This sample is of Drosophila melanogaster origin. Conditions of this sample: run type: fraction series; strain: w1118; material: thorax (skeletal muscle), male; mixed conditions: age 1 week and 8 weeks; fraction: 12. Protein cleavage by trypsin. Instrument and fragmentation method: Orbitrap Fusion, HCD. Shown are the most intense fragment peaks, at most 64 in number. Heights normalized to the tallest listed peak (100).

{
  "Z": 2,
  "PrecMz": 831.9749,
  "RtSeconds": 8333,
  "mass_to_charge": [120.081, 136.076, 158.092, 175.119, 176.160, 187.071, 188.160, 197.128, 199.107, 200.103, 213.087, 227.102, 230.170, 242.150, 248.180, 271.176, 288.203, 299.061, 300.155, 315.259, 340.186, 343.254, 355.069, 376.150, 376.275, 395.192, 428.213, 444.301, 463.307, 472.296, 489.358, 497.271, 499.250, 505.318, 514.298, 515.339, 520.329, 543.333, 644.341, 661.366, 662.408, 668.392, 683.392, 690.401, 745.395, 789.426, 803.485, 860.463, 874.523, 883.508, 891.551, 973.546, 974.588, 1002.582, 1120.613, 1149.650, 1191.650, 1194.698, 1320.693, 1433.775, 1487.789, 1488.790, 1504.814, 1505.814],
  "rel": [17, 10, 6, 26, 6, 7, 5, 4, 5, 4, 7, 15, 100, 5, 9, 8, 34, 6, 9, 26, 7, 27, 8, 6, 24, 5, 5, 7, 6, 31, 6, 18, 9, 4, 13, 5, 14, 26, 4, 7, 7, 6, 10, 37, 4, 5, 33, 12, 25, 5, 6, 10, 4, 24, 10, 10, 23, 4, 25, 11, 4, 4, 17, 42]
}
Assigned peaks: y1 +R 175.119; y2 +L 288.203; y4 +PE 514.298; y5 +F 661.366; y6 +Q 789.426; y7 +A 860.463; y8 +L 973.546; y9 +F 1120.613; y10 +A 1191.650; y11 +E 1320.693; b1 +(tmt)-I 343.254; b2 +E 472.296; b3 +A 543.333; b4 +F 690.401; b5 +L 803.485; b6 +A 874.523; b7 +Q 1002.582; b8 +F 1149.650; y1-NH3 158.092; y2-NH3 271.176; y4-NH3 497.271; y5-NH3 644.341; a1 315.259; a2 444.301; a3 515.339; a4 662.408; a7 974.588; internal PE-CO 199.107; internal AQ 200.103; internal PE 227.102; internal PEL 340.186; imm F 120.081; intact tag 230.170
Call: (tmt)-IEAFLAQFPELR, 99%
Explained intensity: 70%
Protein: ATP-dependent RNA helicase (cg5800, Q9VX34)
Protein positions: 475-486
Neutral mass: 1661.935 Da
Stretches of unproven order: P9-E10